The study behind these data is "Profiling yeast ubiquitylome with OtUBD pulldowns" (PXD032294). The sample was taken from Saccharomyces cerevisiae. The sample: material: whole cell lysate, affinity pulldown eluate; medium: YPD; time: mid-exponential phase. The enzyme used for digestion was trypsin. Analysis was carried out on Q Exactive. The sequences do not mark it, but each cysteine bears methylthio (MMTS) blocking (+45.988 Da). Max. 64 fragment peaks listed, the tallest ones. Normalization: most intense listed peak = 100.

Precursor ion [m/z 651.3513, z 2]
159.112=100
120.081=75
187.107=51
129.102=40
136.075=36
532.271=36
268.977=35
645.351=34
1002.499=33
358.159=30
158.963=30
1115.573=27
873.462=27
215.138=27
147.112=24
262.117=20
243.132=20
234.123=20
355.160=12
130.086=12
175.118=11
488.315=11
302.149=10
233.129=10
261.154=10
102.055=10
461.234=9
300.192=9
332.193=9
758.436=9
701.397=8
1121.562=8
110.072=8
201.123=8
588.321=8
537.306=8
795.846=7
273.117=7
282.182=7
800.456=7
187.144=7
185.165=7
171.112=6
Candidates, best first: {"SVLEDIIAEANK": "99%"}
Mods: none | Matched intensity: 59% | Bonds covered: 10 of 11 | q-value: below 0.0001 | Source protein: Histone-lysine N-methyltransferase, H3 lysine-36 specific (SET2, P46995) | Protein's organism: Saccharomyces cerevisiae
Peak identities: 102.055 (imm E), 129.102 (y1-H2O+), 130.086 (y1-NH3+), 147.112 (y1+), 159.112 (a2+), 187.107 (b2+), 215.138 (int LE-CO), 243.132 (int LE), 261.154 (y2+), 282.182 (b3-H2O+), 300.192 (b3+), 332.193 (y3+), 358.159 (int LED), 461.234 (y4+), 532.271 (y5+), 645.351 (y6+), 758.436 (y7+), 873.462 (y8+), 1002.499 (y9+), 1115.573 (y10+)